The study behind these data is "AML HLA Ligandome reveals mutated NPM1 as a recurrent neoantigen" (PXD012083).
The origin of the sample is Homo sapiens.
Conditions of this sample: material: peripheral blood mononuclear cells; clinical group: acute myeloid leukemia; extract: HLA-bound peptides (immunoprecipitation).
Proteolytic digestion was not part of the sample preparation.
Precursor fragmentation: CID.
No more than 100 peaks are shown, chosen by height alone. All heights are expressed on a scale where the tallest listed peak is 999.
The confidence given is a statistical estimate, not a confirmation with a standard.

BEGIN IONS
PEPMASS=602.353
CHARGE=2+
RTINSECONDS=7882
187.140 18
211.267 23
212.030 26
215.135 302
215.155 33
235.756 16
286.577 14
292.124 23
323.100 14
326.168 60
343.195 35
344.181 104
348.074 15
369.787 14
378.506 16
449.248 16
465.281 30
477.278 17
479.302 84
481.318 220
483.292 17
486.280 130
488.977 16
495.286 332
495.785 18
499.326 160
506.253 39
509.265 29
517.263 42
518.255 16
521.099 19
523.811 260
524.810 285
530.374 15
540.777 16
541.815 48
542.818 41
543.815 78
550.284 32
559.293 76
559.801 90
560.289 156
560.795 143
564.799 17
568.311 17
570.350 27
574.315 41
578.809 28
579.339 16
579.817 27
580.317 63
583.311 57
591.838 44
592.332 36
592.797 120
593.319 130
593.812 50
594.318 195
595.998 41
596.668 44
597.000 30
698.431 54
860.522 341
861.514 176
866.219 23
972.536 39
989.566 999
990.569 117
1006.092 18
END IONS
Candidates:
- TLQYKLLEPV, 0.99
Mods: none
Bond coverage: 7 of 9
Residues the ladder does not order: T1-L2
Peaks accounted for:
344.181 y3
570.350 y5
698.431 y6
861.514 y7
215.135 b2
343.195 b3
506.253 b4
860.522 b7
989.566 b8
495.286 b8²⁺
543.815 b9²⁺
326.168 b3-NH3
972.536 b8-NH3
486.280 b8-H2O²⁺
495.785 b8²⁺ 13C
990.569 b8 13C